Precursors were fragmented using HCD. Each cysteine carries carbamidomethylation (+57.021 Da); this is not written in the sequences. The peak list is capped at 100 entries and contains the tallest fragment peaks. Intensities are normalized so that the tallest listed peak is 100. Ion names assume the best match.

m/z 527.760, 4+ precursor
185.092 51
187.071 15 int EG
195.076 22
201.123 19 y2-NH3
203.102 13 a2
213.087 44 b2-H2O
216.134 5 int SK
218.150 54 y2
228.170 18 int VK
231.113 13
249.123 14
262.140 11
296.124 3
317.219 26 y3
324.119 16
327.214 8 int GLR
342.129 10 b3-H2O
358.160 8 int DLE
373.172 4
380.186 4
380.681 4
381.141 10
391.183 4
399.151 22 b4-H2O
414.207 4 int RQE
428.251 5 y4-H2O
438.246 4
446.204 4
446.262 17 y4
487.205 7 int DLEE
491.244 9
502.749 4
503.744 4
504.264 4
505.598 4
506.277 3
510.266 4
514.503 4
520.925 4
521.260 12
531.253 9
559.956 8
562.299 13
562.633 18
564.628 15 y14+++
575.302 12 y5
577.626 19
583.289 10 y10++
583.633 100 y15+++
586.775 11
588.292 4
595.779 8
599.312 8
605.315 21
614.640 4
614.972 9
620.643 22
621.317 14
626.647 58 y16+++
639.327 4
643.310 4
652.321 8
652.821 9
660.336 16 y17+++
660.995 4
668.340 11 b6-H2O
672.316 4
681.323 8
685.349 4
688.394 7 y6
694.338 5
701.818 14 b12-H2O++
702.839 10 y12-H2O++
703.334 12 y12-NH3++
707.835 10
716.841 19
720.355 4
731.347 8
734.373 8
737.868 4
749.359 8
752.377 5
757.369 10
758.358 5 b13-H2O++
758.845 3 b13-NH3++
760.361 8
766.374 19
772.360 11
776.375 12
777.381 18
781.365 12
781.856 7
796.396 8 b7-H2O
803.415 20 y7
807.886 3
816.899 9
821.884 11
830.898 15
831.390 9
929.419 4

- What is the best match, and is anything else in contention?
  ETEGLRQEM[Oxidation]SKDLEEVKA (secure)

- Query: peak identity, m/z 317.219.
  The peak at m/z 317.219 is the ion y3, which here means the last 3 residues (VKA), charge 1+.

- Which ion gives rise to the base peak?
  What appears at m/z 583.633 is y15+++, namely the last 15 residues (GLRQEMSKDLEEVKA), charge 3+.

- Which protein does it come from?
  Apolipoprotein A-I (APOA1, P02647), residues 102 to 119.